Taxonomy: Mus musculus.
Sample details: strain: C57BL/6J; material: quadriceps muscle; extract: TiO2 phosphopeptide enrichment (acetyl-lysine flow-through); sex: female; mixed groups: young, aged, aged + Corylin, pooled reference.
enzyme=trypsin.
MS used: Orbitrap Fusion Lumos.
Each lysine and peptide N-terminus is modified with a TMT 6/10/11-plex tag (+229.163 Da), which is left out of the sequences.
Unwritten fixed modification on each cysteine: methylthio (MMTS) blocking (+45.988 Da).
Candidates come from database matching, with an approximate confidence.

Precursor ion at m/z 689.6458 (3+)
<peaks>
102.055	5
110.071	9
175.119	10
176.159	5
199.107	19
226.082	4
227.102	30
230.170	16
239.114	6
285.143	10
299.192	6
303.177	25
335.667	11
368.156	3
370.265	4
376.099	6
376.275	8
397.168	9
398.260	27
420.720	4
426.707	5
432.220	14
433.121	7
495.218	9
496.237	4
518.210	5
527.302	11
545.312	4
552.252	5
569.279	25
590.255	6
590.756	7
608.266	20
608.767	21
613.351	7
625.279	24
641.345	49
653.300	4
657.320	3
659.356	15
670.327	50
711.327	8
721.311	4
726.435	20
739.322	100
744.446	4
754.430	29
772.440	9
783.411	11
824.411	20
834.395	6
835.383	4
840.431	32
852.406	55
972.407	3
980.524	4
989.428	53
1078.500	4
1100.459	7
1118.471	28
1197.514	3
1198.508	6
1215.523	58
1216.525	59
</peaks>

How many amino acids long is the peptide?
15 residues in total.

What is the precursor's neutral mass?
Multiplying (m/z − 1.00728) by 3 gives a neutral mass of 2065.916 Da.

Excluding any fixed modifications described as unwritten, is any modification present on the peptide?
Yes. Modification list: phosphorylation on S1.

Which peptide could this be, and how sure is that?
S(+79.97)VENLPECGITHEQR (0.99)

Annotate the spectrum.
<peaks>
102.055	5 [E immonium]
110.071	9 [H immonium]
175.119	10 [y1+]
176.159	5 [?]
199.107	19 [internal PE-CO]
226.082	4 [?]
227.102	30 [internal PE]
230.170	16 [intact tag]
239.114	6 [internal TH]
285.143	10 [y4++]
299.192	6 [?]
303.177	25 [y2+]
335.667	11 [y5++]
368.156	3 [internal THE]
370.265	4 [?]
376.099	6 [internal PEC]
376.275	8 [?]
397.168	9 [b1+]
398.260	27 [b2-H3PO4+]
420.720	4 [y7++]
426.707	5 [?]
432.220	14 [y3+]
433.121	7 [internal PECG]
495.218	9 [y8++]
496.237	4 [b2+]
518.210	5 [?]
527.302	11 [b3-H3PO4+]
545.312	4 [?]
552.252	5 [y4-NH3+]
569.279	25 [y4+]
590.255	6 [?]
590.756	7 [?]
608.266	20 [y10++]
608.767	21 [y10++ iso1]
613.351	7 [?]
625.279	24 [b3+]
641.345	49 [b4-H3PO4+]
653.300	4 [y5-NH3+]
657.320	3 [?]
659.356	15 [?]
670.327	50 [y5+]
711.327	8 [a4+]
721.311	4 [b4-H2O+]
726.435	20 [?]
739.322	100 [b4+]
744.446	4 [?]
754.430	29 [b5-H3PO4+]
772.440	9 [?]
783.411	11 [y6+]
824.411	20 [a5+]
834.395	6 [b5-H2O+]
835.383	4 [b5-NH3+]
840.431	32 [y7+]
852.406	55 [b5+]
972.407	3 [y8-NH3+]
980.524	4 [b7-H3PO4+]
989.428	53 [y8+]
1078.500	4 [b7+]
1100.459	7 [y9-H2O+]
1118.471	28 [y9+]
1197.514	3 [y10-H2O+]
1198.508	6 [y10-NH3+]
1215.523	58 [y10+]
1216.525	59 [y10+ iso1]
</peaks>